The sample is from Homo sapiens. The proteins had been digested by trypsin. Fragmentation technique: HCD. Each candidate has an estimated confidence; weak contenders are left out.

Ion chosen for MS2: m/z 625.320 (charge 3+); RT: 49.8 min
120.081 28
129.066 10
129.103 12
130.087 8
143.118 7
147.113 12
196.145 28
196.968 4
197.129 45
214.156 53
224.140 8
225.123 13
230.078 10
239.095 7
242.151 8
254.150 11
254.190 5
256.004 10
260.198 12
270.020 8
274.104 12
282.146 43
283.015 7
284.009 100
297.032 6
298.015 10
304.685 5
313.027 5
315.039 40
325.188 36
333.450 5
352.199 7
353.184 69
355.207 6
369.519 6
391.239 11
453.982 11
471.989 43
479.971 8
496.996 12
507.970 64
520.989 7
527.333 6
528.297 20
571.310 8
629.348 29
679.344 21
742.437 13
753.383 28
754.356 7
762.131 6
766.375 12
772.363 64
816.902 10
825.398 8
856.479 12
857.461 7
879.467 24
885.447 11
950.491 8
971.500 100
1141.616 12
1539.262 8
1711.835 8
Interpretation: QIGAFSEGIN(deam)NLTHMLK, leaning, 65%; QIGAFSEGINN(deam)LTHMLK, doubtful, 30%
The fragments leave the site open.
Protein match: Liprin-beta-1 (PPFIBP1, Q86W92)
Protein positions: 971-987
Protein's organism: Homo sapiens
Annotated peaks for the first candidate:
- 120.081: Imm-F
- 129.066: int(GA)
- 129.103: y1-H2O
- 130.087: y1-NH3
- 147.113: y1
- 214.156: a2
- 224.140: b2-H2O
- 225.123: b2-NH3
- 230.078: int(N(deam)N)
- 242.151: b2
- 260.198: y2
- 274.104: int(SEG)
- 282.146: b3-NH3
- 352.199: b4-H2O
- 353.184: b4-NH3
- 391.239: y3
- 528.297: y4
- 571.310: y10++
- 629.348: y5
- 679.344: y12++
- 742.437: y6
- 772.363: b8-H2O
- 816.902: y15++
- 856.479: y7
- 885.447: b9-H2O
- 971.500: y8
- 1141.616: y10